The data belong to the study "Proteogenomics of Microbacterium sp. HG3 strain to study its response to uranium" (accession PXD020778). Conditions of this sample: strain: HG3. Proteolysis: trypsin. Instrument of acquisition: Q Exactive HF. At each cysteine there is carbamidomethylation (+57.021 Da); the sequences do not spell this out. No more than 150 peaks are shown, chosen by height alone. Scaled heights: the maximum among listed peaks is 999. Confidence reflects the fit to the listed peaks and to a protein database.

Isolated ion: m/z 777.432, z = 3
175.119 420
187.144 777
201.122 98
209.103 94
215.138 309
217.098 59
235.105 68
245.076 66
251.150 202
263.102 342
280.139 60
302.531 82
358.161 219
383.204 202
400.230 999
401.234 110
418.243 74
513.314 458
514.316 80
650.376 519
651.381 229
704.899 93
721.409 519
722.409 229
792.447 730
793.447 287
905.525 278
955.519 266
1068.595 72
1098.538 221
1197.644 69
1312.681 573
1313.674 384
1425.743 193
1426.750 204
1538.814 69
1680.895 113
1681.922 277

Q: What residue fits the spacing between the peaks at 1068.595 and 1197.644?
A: A residue mass of 129.043, that of glutamate (E), matches the observed gap of 129.049.

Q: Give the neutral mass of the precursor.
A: From (m/z − 1.00728) × 3 we get 2329.274 Da.

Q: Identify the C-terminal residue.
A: That is arginine (R).

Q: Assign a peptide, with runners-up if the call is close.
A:
* TLDENRLLLEDLLAAHLPGAR [very strong, 99%]

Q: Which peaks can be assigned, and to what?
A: 400.23 [y4], 187.14 [a2], 792.45 [y8], 1312.68 [b11], 650.38 [y6], 721.41 [y7], 513.31 [y5], 175.12 [y1], 1313.67 [b11 13C], 215.14 [b2], 793.45 [y8 13C], 905.53 [y9], 955.52 [b8], 651.38 [y6 13C], 722.41 [y7 13C], 358.16 [internal LDE], 1426.75 [b12 13C], 251.15 [internal HL], 383.20 [y4-NH3], 1425.74 [b12], 401.23 [y4 13C], 209.10 [internal AH], 514.32 [y5 13C], 1068.60 [b9], 1197.64 [b10], 245.08 [internal DE], 280.14 [internal AAH]

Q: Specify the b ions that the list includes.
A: b2, b8, b9, b10, b11 and b12.

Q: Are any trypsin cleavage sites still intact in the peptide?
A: Total missed: 1 (after R6).

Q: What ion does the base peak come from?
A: m/z 400.230, ion y4, the last 4 residues (PGAR), charge 1+.

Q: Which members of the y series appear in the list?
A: y1, y4, y5, y6, y7, y8 and y9.